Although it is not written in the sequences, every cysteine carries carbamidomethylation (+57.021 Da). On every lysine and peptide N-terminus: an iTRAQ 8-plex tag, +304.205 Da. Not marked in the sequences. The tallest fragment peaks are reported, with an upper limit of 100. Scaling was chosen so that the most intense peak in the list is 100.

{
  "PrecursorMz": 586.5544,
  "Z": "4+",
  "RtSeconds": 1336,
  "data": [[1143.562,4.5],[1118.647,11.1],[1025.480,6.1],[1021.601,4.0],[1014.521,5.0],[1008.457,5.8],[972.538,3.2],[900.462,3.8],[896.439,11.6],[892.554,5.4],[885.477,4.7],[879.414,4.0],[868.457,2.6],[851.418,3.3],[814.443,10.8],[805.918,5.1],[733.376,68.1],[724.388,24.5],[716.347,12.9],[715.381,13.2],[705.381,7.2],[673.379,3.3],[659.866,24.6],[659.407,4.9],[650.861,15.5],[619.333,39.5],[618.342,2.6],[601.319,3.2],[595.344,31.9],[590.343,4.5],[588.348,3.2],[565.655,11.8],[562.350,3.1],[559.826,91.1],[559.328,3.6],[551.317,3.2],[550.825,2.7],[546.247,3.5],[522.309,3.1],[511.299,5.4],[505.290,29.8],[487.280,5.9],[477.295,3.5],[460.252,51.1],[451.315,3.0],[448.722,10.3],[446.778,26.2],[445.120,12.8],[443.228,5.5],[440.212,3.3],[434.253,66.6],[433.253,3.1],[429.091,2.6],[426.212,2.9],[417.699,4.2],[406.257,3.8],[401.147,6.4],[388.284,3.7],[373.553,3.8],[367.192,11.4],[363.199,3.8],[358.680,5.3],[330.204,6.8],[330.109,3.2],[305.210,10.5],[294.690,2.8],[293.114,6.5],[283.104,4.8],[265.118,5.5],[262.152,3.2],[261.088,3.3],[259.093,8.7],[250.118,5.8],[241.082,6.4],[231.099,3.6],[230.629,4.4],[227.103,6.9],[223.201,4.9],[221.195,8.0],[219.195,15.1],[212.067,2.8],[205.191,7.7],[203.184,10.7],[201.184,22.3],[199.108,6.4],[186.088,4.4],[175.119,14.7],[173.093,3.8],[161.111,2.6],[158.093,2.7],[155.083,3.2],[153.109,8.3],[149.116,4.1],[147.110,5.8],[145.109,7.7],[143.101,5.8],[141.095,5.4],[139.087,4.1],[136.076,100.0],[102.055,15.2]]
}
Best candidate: EANNYEEAPEKPTSR
Reliability: near certain, 99%
Monoisotopic mass: 2342.1964 Da
Intensity explained: 72%
Precursor neutral mass: 2342.188 Da
Peak annotations: 175.119 -> y1, 262.152 -> y2, 363.199 -> y3, 460.252 -> y4, 230.629 -> y4^2+, 892.554 -> y5, 446.778 -> y5^2+, 1021.601 -> y6, 511.299 -> y6^2+, 1118.647 -> y7, 559.826 -> y7^2+, 373.553 -> y7^3+, 595.344 -> y8^2+, 659.866 -> y9^2+, 724.388 -> y10^2+, 805.918 -> y11^2+, 434.253 -> b1, 505.290 -> b2, 619.333 -> b3, 733.376 -> b4, 896.439 -> b5, 1025.480 -> b6, 158.093 -> y1-NH3, 443.228 -> y4-NH3, 550.825 -> y7-H2O^2+, 551.317 -> y7-NH3^2+, 650.861 -> y9-H2O^2+, 487.280 -> b2-H2O, 601.319 -> b3-H2O, 716.347 -> b4-NH3, 879.414 -> b5-NH3, 1008.457 -> b6-NH3, 406.257 -> a1, 477.295 -> a2, 705.381 -> a4, 868.457 -> a5, 186.088 -> int AN, 199.108 -> int PT, 227.103 -> int PE, 231.099 -> int EE-CO, 241.082 -> int EE-H2O, 259.093 -> int EE, 265.118 -> int YE-CO, 293.114 -> int YE, 562.350 -> int EK, 659.407 -> int PEK, 102.055 -> imm(E), 136.076 -> imm(Y), 305.210 -> tag ion

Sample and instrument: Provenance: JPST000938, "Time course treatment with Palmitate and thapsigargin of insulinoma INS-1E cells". The sample is from Rattus rattus. Recorded for this sample: material: INS-1E insulinoma cells; strain: INS-1E. Digestion: trypsin. The instrument in this experiment was LTQ Orbitrap Velos; ions were fragmented by HCD.